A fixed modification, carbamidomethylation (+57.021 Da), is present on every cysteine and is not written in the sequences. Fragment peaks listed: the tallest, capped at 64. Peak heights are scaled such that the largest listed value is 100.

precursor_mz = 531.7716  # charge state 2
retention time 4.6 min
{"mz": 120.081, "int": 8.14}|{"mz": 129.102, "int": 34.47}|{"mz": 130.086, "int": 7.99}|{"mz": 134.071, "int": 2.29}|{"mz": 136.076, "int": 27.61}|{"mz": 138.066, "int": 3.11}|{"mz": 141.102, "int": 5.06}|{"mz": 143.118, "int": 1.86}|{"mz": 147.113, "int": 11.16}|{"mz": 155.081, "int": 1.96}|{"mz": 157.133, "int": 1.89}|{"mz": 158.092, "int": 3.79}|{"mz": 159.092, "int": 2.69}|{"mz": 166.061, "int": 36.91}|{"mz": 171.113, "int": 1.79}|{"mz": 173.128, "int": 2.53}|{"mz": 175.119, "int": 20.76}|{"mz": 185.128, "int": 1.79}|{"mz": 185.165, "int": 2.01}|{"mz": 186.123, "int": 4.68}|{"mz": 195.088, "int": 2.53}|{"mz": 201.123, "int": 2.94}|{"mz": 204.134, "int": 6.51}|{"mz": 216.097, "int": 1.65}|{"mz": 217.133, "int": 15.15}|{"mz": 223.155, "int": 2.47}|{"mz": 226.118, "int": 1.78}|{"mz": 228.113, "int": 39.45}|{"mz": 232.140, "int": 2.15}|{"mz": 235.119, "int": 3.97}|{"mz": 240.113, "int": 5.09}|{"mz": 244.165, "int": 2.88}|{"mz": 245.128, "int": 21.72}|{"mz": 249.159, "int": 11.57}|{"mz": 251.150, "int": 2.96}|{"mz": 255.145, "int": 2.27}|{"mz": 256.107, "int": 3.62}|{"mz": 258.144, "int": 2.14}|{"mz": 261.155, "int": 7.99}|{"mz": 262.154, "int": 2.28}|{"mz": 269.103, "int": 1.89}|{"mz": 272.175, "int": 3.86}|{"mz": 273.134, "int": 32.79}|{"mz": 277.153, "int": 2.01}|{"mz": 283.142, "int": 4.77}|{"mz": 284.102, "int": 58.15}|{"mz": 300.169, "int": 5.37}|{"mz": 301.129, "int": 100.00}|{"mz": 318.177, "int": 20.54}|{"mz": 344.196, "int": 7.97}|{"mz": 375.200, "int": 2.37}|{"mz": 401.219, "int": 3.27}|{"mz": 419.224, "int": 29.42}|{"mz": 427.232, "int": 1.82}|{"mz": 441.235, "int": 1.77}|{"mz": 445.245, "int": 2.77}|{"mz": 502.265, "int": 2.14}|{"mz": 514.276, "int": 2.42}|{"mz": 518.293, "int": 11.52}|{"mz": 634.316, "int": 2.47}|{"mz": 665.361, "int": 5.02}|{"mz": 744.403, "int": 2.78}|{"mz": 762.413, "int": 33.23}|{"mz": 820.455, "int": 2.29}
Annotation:
imm(F): 120.081
y1-H2O: 129.102
y1-NH3: 130.086
imm(Y): 136.076
y1: 147.113
internal-VT-CO: 173.128
y2-H2O: 186.123
internal-VT: 201.123
y2: 204.134
internal-TGG: 216.097
internal-PF-CO: 217.133
internal-HP: 235.119
internal-PF: 245.128
internal-VTG: 258.144
y3: 261.155
a2: 273.134
b2: 301.129
y4: 318.177
internal-PFV: 344.196
y5: 419.224
y9-H2O^2+: 441.235
internal-PFVT: 445.245
internal-PFVTG: 502.265
y6: 518.293
y7: 665.361
y8-H2O: 744.403
y8: 762.413
Likeliest peptide: YHPFVTGGGK
Estimated confidence: 99%
Molecular formula: C50H71N13O13
Calculated mass: 1061.5294 Da
Bond coverage: 8 of 9
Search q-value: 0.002
Measured neutral mass: 1061.529 Da

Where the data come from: Long-term metaproteomics, resolved with metagenomes, was combined with ex situ kinetic tests to study the ecophysiology of a nitrous oxide (N2O)-emitting wastewater treatment plant community across seasons. The aim was to find the environmental and operational triggers of nitrification imbalance that lead to N2O emissions. Runs are activated sludge biomass samples collected over time. Recorded for this sample: organism: wastewater treatment plant microbial community; extract: total protein, tryptic peptides. Proteolysis: trypsin. How were the spectra acquired? On Q Exactive Plus, using HCD.